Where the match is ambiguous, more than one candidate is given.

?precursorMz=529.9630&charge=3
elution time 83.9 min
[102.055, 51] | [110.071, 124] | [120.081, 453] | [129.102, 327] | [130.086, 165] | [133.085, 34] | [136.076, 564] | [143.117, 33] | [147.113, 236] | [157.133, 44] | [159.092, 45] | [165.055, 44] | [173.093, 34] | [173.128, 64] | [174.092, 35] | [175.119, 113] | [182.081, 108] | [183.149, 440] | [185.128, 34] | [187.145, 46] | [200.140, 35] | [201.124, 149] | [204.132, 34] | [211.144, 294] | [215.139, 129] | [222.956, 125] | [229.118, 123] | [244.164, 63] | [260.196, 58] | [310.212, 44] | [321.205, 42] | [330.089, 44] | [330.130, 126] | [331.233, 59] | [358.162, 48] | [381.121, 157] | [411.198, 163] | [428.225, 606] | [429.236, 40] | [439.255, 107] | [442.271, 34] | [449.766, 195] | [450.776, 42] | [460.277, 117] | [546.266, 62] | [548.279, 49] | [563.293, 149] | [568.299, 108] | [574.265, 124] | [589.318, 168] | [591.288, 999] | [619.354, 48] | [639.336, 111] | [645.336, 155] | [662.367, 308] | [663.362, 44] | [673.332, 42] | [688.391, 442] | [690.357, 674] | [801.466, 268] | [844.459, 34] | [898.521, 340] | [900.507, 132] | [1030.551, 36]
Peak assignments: 147.113 (y1); 260.196 (y2); 331.233 (y3); 460.277 (y4); 589.318 (y5); 688.391 (y6); 801.466 (y7); 898.521 (y8); 449.766 (y8++); 428.225 (b3); 591.288 (b4); 690.357 (b5); 129.102 (y1-H2O); 130.086 (y1-NH3); 442.271 (y4-H2O); 411.198 (b3-NH3); 574.265 (b4-NH3); 673.332 (b5-NH3); 563.293 (a4); 157.133 (int. AL-CO); 183.149 (int. PL-CO); 185.128 (int. AL); 201.124 (int. VE-CO); 211.144 (int. PL); 229.118 (int. VE); 310.212 (int. VPL); 330.130 (int. EEA); 358.162 (int. VEE); 439.255 (int. PLVE); 568.299 (int. PLVEE); 639.336 (int. PLVEEA); 102.055 (E immonium); 136.076 (Y immonium)
Best candidate: [Carbamyl]-RVEYVPLVEEALK
Confidence: 99%
Protein match: Acyl-CoA synthetase short-chain family member 3, mitochondrial (ACSS3, Q9H6R3) | Position in protein: 231-243 | Taxon: Homo sapiens | Order not shown by the fragments: R1-E3

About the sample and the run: The sample derives from Homo sapiens. Sample details: material: liver tissue; method: LC-MS/MS, Q Exactive HF. The proteins were cleaved with trypsin. MS/MS fragmentation: HCD.